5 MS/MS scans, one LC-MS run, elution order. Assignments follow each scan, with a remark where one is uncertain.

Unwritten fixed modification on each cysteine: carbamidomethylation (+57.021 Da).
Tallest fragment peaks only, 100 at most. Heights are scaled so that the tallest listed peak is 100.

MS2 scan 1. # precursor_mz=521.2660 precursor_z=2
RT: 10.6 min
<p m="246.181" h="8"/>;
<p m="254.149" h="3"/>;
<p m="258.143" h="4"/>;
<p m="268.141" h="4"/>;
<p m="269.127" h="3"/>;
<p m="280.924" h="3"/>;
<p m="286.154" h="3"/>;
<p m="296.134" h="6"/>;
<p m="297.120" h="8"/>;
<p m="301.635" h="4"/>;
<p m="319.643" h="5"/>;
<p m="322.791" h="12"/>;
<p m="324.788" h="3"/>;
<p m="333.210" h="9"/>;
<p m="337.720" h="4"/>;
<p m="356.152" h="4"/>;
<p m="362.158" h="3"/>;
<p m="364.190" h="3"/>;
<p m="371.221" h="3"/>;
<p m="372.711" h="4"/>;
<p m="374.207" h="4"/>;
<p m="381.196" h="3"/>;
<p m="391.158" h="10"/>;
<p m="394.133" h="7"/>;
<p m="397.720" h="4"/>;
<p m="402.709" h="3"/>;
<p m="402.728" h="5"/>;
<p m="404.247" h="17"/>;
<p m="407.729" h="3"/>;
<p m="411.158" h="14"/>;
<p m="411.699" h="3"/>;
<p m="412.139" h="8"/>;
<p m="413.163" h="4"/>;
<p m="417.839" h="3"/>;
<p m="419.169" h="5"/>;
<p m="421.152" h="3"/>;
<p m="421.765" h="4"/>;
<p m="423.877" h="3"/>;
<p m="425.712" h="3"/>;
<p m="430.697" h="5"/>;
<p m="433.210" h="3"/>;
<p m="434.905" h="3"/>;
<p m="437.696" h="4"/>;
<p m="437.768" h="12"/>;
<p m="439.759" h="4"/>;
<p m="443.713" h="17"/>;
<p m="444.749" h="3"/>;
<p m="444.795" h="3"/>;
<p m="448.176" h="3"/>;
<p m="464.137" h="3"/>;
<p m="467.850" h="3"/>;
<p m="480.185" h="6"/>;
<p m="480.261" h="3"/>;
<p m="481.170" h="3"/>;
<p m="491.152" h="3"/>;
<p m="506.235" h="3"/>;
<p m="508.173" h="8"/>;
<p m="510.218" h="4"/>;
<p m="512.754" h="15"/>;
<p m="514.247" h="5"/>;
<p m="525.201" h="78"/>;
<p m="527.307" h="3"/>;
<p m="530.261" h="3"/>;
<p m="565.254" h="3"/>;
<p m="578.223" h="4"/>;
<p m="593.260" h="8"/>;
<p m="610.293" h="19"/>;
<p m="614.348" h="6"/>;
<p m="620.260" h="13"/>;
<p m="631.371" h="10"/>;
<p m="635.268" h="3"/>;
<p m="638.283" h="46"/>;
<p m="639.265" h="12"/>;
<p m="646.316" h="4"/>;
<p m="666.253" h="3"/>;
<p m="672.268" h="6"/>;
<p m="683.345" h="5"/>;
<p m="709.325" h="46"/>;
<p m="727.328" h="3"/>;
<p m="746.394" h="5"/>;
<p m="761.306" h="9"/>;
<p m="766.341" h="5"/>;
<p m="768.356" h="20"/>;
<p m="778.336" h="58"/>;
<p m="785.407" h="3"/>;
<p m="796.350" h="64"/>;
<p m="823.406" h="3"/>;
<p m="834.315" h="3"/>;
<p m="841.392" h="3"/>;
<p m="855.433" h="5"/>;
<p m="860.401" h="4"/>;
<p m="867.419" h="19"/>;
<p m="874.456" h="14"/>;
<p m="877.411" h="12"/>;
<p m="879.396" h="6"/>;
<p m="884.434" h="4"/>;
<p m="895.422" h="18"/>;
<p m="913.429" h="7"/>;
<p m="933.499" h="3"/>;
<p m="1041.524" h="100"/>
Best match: not identified

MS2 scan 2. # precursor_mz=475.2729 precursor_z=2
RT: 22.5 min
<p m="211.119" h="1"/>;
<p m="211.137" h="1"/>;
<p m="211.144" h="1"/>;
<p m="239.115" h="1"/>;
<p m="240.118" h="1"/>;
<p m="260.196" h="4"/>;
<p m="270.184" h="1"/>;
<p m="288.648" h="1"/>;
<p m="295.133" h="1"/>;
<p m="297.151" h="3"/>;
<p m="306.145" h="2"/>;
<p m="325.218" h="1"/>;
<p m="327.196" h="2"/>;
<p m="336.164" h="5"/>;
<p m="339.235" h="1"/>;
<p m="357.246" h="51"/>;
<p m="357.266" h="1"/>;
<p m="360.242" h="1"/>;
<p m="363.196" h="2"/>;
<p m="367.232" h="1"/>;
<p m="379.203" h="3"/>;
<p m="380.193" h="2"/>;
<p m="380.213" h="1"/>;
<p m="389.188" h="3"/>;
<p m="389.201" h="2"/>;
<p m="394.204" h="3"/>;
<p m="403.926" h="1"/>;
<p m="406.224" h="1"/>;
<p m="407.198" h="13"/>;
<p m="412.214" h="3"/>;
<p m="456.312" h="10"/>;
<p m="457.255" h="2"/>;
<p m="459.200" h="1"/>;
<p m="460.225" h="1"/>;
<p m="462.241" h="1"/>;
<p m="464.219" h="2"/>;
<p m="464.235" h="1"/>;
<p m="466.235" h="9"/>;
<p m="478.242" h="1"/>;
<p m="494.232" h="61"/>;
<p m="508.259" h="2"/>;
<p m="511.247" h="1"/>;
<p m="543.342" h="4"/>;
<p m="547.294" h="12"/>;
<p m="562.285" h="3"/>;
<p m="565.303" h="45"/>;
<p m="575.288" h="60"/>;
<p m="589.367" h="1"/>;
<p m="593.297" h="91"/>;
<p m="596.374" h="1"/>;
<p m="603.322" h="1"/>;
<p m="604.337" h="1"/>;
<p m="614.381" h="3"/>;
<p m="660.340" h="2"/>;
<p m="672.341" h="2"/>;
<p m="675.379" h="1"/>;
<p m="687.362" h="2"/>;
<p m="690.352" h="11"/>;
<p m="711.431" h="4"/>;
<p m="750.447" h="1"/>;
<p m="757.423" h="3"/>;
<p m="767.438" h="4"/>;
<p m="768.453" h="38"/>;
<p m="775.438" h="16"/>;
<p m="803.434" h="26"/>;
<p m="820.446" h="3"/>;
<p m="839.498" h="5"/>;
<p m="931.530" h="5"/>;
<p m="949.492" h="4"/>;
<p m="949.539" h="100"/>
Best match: no peptide assigned

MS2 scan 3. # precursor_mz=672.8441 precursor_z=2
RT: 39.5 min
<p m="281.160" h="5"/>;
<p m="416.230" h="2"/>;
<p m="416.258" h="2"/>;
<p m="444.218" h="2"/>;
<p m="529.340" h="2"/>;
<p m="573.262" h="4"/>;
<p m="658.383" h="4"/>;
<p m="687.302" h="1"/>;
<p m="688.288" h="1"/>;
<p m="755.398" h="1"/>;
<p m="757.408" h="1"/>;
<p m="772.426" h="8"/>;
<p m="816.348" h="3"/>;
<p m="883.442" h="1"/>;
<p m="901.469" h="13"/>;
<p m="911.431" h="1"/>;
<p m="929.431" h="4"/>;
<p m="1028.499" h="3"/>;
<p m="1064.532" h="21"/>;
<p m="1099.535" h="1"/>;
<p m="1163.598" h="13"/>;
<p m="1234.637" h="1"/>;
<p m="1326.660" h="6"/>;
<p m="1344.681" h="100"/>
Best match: none found

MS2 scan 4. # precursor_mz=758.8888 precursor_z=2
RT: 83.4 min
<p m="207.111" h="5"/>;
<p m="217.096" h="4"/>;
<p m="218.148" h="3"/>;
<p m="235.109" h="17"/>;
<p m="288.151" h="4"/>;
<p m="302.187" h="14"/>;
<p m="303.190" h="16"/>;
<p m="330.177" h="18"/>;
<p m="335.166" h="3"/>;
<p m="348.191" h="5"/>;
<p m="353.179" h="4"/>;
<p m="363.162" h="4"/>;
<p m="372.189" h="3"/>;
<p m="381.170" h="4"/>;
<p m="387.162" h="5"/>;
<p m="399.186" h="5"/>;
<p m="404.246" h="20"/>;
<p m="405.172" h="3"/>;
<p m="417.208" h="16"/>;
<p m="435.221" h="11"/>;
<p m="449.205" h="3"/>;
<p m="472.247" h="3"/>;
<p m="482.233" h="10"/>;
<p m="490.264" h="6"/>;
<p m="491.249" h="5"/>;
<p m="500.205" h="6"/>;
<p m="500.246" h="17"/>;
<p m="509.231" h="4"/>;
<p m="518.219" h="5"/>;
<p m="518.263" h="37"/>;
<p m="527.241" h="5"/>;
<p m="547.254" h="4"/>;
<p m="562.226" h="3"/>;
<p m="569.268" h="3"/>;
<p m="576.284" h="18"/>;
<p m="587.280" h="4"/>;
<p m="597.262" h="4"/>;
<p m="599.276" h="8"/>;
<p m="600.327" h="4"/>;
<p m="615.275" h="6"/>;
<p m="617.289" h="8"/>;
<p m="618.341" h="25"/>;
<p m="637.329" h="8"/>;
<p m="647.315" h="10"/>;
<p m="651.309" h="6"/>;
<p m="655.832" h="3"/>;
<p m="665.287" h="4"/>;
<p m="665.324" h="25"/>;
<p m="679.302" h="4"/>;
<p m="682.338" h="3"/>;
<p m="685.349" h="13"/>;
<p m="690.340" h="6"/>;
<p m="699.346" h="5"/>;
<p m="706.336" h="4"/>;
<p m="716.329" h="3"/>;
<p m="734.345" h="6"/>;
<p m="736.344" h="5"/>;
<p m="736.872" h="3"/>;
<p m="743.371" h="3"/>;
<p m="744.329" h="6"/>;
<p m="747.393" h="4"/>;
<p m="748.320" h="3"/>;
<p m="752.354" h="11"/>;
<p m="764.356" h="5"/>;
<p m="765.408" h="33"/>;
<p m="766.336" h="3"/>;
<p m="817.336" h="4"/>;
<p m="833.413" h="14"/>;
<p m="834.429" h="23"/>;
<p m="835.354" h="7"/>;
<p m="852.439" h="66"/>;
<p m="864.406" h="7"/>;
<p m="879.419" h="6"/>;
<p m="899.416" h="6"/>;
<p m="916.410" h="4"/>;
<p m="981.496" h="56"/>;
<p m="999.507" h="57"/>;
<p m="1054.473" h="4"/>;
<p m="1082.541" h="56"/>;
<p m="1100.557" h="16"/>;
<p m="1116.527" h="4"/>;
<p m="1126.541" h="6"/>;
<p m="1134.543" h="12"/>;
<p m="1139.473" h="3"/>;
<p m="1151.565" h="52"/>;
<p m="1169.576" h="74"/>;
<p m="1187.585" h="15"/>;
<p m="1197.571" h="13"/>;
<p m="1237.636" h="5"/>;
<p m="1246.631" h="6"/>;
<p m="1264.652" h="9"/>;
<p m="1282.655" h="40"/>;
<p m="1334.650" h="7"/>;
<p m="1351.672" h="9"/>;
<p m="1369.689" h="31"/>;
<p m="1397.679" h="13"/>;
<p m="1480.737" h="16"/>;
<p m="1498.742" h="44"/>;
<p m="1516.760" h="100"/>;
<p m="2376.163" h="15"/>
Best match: FSIST(-h2o)FSFVDSVAK
Match confidence: 0.90
Error: +1.4 ppm | Backbone bonds with an ion: 10 of 13 | Residues the ladder does not order: V9-D10, S11-V12, A13-K14
Peaks accounted for: y2+ 218.148; y4+ 404.246; y6+ 618.341; y7+ 765.408; y8+ 852.439; y9+ 999.507; y10+ 1082.541; y11+ 1169.576; y12+ 1282.655; y13+ 1369.689; y13++ 685.349; b2+ 235.109; b3+ 348.191; b4+ 435.221; b5+ 518.263; b6+ 665.324; b7+ 752.354; b8+ 899.416; y6-H2O+ 600.327; y7-H2O+ 747.393; y8-H2O+ 834.429; y9-H2O+ 981.496; y9-H2O++ 491.249; y11-H2O+ 1151.565; y11-H2O++ 576.284; y12-H2O+ 1264.652; y13-H2O+ 1351.672; b2-H2O+ 217.096; b3-H2O+ 330.177; b4-H2O+ 417.208; b5-H2O+ 500.246; b6-H2O+ 647.315; b7-H2O+ 734.345; a2+ 207.111; a5+ 490.264; a6+ 637.329; prec+ 1516.760; internal-SIS 288.151; internal-ST(-h2o)FS 405.172

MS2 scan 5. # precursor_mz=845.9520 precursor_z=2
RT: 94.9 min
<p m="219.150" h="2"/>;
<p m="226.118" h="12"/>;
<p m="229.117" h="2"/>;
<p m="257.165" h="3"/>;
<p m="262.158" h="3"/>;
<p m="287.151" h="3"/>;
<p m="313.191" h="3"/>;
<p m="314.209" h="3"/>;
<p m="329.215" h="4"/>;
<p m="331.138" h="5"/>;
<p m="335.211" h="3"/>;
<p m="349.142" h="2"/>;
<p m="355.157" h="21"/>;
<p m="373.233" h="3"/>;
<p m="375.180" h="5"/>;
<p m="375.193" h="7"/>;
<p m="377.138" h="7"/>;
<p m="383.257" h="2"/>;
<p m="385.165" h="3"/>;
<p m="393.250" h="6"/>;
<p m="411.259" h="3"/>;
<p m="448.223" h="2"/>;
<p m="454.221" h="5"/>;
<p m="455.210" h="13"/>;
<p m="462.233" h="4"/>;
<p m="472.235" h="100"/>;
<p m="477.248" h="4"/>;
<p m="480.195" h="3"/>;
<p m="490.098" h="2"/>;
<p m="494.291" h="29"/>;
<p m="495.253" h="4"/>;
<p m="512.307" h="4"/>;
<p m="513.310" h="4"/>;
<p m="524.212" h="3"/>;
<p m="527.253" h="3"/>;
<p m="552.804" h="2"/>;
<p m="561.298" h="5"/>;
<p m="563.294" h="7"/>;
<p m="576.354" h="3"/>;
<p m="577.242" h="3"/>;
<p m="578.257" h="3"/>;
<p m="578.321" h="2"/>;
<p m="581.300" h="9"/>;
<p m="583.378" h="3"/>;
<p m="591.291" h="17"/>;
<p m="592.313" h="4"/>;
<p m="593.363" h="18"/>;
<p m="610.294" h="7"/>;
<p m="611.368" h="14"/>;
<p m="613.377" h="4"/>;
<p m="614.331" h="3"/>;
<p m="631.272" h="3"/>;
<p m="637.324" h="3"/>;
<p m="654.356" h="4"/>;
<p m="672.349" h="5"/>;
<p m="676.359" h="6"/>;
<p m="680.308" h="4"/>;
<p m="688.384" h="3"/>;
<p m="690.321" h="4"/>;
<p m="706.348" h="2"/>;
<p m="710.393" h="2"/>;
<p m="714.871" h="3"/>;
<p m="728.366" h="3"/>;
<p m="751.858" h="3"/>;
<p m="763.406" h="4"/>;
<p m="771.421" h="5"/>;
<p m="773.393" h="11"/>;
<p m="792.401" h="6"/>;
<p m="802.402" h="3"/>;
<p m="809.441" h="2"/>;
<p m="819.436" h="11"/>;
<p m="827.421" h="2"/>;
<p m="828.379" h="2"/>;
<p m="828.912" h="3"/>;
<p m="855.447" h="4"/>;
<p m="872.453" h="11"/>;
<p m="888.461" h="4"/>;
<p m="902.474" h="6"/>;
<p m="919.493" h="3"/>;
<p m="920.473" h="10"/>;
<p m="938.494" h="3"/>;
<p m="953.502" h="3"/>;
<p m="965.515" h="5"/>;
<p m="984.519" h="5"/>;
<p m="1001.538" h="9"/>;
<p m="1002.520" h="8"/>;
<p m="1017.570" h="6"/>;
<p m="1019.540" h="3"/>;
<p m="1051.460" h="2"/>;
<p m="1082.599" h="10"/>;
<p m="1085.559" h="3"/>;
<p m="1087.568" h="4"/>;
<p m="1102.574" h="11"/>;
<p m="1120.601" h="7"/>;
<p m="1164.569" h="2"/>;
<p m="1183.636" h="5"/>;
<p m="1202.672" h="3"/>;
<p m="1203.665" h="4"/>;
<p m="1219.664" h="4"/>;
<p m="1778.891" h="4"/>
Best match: LFNSFPITVTVPQEV
Match confidence: 0.99
Error: -4.9 ppm | Backbone bonds with an ion: 9 of 14 | Residues the ladder does not order: L1-S4, Q13-V15
Peaks accounted for: y3+ 375.193; y4+ 472.235; y6+ 672.349; y7+ 771.421; y8+ 872.453; y10+ 1082.599; b4+ 462.233; b6+ 706.348; b7+ 819.436; b8+ 920.473; b9+ 1019.540; b10+ 1120.601; b11+ 1219.664; y2-H2O+ 229.117; y4-H2O+ 454.221; y4-NH3+ 455.210; y8-NH3+ 855.447; b5-H2O+ 591.291; b7-NH3+ 802.402; b8-H2O+ 902.474; b9-H2O+ 1001.538; b9-NH3+ 1002.520; b10-H2O+ 1102.574; internal-PQ 226.118; internal-PQE 355.157; internal-PITV 411.259; internal-PITVT 512.307; internal-PITVTV 611.368

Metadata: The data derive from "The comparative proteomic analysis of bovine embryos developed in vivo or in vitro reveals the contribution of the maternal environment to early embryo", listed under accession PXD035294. Organism: Bos taurus. Sample conditions: material: pool of 4 embryos; time: 4-6 cell stage. Protease: trypsin. Spectra were acquired on timsTOF.